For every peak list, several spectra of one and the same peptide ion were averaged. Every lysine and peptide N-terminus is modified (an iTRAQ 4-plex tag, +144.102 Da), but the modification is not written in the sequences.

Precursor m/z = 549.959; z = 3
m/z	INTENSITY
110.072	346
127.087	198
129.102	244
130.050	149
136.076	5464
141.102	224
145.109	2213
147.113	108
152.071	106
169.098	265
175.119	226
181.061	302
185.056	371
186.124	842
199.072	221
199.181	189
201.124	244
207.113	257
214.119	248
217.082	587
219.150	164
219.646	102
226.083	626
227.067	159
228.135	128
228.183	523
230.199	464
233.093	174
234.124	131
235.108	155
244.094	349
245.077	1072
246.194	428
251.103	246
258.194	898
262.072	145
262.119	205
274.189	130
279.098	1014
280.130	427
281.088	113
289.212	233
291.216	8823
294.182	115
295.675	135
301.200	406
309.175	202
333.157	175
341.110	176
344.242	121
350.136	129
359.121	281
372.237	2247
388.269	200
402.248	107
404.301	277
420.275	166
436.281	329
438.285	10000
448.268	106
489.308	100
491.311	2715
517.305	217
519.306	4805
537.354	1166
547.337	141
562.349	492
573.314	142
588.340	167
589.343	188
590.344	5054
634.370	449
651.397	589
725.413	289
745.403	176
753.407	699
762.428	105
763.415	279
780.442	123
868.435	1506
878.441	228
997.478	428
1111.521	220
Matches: {"LNFAYDENVFK": "firm, 99%"}
Modifications: only the fixed ones | Calculated mass: 1646.8548 Da | Matched intensity: 87% | Protein match: DNA/RNA-binding protein ALBA4 (ALBA4, A0A5K1K8Y8) | Location: 345-355 | Residues the ladder does not order: none
Explained peaks: 438.29 (y2+) | 291.22 (y1+) | 136.08 (Y immonium) | 590.34 (b4+) | 519.31 (b3+) | 491.31 (a3+) | 372.24 (b2+) | 145.11 (intact tag) | 868.44 (b6+) | 537.35 (y3+) | 245.08 (DE internal) | 279.10 (YD internal) | 258.19 (b1+) | 186.12 (NV-CO internal) | 753.41 (b5+) | 226.08 (EN-H2O internal) | 651.40 (y4+) | 217.08 (DE-CO internal) | 562.35 (a4+) | 230.20 (a1+) | 634.37 (y4-NH3+) | 997.48 (b7+) | 244.09 (EN internal) | 725.41 (a5+) | 359.12 (DEN internal) | 763.42 (y5-NH3+) | 207.11 (AY-CO internal) | 214.12 (NV internal) | 251.10 (YD-CO internal) | 878.44 (y6-NH3+) | 1111.52 (b8+) | 262.12 (NF internal) | 341.11 (DEN-H2O internal) | 333.16 (NFA internal) | 420.28 (y2-H2O+) | 227.07 (DE-H2O internal) | 235.11 (AY internal) | 573.31 (b4-NH3+) | 234.12 (NF-CO internal) | 274.19 (y1-NH3+) | 350.14 (AYD internal) | 780.44 (y5+) | 344.24 (a2+) | 762.43 (y5-H2O+) | 219.65 (y2++)

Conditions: Organism(s): Plasmodium falciparum. The spectra were recorded with HCD fragmentation.